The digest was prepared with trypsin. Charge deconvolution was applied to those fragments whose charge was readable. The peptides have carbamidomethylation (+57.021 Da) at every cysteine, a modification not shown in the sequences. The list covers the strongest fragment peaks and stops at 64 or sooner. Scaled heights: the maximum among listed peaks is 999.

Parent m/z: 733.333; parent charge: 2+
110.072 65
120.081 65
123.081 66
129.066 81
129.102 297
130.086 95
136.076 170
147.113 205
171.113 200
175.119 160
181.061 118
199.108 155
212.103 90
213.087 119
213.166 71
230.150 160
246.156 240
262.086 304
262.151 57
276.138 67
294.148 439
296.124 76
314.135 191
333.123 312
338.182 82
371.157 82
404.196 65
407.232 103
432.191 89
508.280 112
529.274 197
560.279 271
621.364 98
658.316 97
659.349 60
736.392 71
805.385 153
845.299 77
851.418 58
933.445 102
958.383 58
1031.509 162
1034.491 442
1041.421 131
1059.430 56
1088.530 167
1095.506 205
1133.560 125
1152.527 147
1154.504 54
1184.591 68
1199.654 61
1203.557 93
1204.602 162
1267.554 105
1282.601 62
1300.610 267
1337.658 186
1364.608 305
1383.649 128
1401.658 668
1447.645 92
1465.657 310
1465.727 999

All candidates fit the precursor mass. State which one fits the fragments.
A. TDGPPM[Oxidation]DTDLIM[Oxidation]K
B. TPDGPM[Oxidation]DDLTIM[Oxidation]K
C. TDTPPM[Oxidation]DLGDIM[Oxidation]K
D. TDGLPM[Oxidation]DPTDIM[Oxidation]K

TPDGPM[Oxidation]DDLTIM[Oxidation]K, candidate B. The number of matched b and y ions is 9 for A, 17 for B, 6 for C and 5 for D.

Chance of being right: 0.99
Peak identities:
- y_1+, 147.113
- y_2+, 294.148
- y_3+, 407.232
- y_4+, 508.280
- y_5+, 621.364
- y_6+, 736.392
- y_7+, 851.418
- y_9+, 1095.506
- y_10+, 1152.527
- y_11+, 1267.554
- y_12+, 1364.608
- b_2+, 199.108
- b_3+, 314.135
- b_4+, 371.157
- b_8+, 845.299
- b_9+, 958.383
- b_10+, 1059.430
- y_1-H2O+, 129.102
- y_1-NH3+, 130.086
- y_2-CH4SO+, 230.150
- y_2-H2O+, 276.138
- y_9-CH4SO+, 1031.509
- y_10-CH4SO+, 1088.530
- y_11-CH4SO+, 1203.557
- y_12-CH4SO+, 1300.610
- b_3-H2O+, 296.124
- b_10-H2O+, 1041.421
- b_11-H2O+, 1154.504
- a_2+, 171.113
- prec+, 1465.657